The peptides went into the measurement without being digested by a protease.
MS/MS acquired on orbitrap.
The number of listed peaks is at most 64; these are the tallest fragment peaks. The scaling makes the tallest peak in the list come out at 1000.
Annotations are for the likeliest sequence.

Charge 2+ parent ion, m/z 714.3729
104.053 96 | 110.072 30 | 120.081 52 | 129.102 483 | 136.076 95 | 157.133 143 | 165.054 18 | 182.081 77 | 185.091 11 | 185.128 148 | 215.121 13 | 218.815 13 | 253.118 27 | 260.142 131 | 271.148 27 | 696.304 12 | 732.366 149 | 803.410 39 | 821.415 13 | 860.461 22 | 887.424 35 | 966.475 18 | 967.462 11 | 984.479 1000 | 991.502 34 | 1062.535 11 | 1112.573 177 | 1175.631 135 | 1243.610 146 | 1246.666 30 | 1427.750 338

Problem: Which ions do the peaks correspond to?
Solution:
mz,ion
182.081,y1 +Y
253.118,y2 +A
887.424,y7
984.479,y8 +P
1112.573,y9 +K
1243.610,y10 +M
185.128,b2 +AL
1175.631,b10
1246.666,b11 +A
966.475,y8-H2O
157.133,a2
185.091,int(PS)
260.142,int(MK)
732.366,int(PSRLYD)
104.053,Imm-M
136.076,Imm-Y

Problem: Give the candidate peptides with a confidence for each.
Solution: ALMKPSRLYDAY
Reliability: 0.99

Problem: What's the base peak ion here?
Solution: The peak at m/z 984.479 is y8: the last 8 residues (PSRLYDAY), charge 1+.

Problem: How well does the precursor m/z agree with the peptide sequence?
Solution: With a calculated m/z of 714.3712, the error comes to +2.4 ppm.

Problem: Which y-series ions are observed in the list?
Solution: y1, y2, y7, y8, y9 and y10.